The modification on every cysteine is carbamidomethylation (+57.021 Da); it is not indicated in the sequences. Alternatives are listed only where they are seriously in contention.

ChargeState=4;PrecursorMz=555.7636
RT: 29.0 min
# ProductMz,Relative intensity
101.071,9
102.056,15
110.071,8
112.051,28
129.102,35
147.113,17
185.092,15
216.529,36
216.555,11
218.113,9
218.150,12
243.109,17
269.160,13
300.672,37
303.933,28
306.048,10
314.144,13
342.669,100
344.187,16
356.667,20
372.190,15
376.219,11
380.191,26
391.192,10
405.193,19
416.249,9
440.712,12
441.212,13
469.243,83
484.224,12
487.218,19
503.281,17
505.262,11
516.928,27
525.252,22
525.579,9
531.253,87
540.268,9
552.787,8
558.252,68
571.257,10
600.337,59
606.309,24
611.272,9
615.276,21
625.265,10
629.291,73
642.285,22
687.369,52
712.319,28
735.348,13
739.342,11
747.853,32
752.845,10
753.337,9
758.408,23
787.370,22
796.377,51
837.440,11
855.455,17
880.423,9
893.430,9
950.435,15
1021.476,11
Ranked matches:
1) KGEGDAAPSEEKAGSAETESAAK, probability 99%
Modified residues: none | Elemental formula: C89H146N26O40 | Matched intensity: 38% | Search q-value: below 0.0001 | Source protein: Neuromodulin (Gap43, P06837) | Residues: 114-136 | Measured neutral mass: 2219.025 Da | Order taken from the database: K1-G4, S9-K12, S15-A16, S20-A21
Matched peaks: 102.056 Imm-E, 129.102 y_1-H2O, 147.113 y_1, 218.150 y_2, 372.190 b_4, 376.219 y_4, 487.218 b_5, 505.262 y_5, 531.253 y_16^3+, 558.252 b_6, 606.309 y_6, 611.272 b_7-H2O, 629.291 b_7, 735.348 y_7, 739.342 y_15-NH3^2+, 747.853 y_15^2+, 787.370 y_16-H2O^2+, 796.377 y_16^2+, 893.430 y_9, 950.435 y_10, 1021.476 y_11

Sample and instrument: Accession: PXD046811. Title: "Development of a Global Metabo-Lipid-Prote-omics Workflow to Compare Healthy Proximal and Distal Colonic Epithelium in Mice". The biological material was derived from Mus musculus. Proximal and distal colonic epithelium of healthy wild-type mice were compared using a combined metabolomics, lipidomics and proteomics workflow. Each colon region was sampled from four mice in three biopsies each. The proteomics data are label-free. Conditions of this sample: genotype: wild type; health: healthy. Peptides were generated by digestion with trypsin. Instrument: Q Exactive HF-X; fragmentation: HCD.